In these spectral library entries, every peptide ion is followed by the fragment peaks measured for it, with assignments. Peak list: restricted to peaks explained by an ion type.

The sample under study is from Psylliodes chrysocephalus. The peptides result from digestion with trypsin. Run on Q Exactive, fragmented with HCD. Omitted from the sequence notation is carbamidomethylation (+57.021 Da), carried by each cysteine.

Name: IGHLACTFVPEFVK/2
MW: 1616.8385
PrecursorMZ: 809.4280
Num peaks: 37
120.081 14 immonium F
129.102 18 y1-H2O
130.086 10 y1-NH3
143.118 6 a2
147.113 19 y1
171.113 13 b2
195.088 7 int GH
223.155 9 int HL-CO
227.103 16 int PE
246.181 12 y2
251.151 17 int HL
290.161 6 b3-H2O
308.172 100 b3
374.171 18 int PEF
379.209 10 int GHLA
393.255 28 y3
421.255 27 b4
445.246 7 int TFVP
464.300 6 a5
473.240 10 int FVPE
492.294 24 b5
619.346 85 y5
652.328 9 b6
718.417 9 y6
724.375 33 y12++
752.891 11 y13++
753.384 13 b7
800.417 10 p-H2O++
865.489 10 y7
900.445 13 b8
966.529 13 y8
999.508 37 b9
1126.561 24 y9
1179.606 9 y10-H2O
1197.594 48 y10
1225.596 9 b11
1310.686 20 y11
Reliability: 99%

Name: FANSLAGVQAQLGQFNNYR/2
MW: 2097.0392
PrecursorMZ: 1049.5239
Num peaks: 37
173.127 7 int SL-CO
175.119 19 y1
201.124 9 int SL
202.081 7 int NS
219.113 16 b2
315.169 9 int NSL
333.155 15 b3
338.182 10 y2
386.200 9 int ANSL
402.176 17 b4-H2O
420.188 19 b4
452.225 11 y3
505.276 16 a5
515.263 14 b5-H2O
533.272 12 b5
566.268 17 y4
586.304 8 b6-H2O
587.287 11 b6-NH3
604.308 9 b6
644.305 12 b7-NH3
661.328 9 b7
713.336 27 y5
743.374 17 b8-NH3
760.403 7 b8
841.396 12 y6
898.418 68 y7
1011.502 41 y8
1139.560 40 y9
1210.597 55 y10
1321.633 21 y11-NH3
1338.657 99 y11
1437.727 22 y12
1477.716 10 y13-NH3
1494.748 100 y13
1548.752 9 y14-NH3
1565.782 86 y14
1678.873 9 y15
Reliability: 99%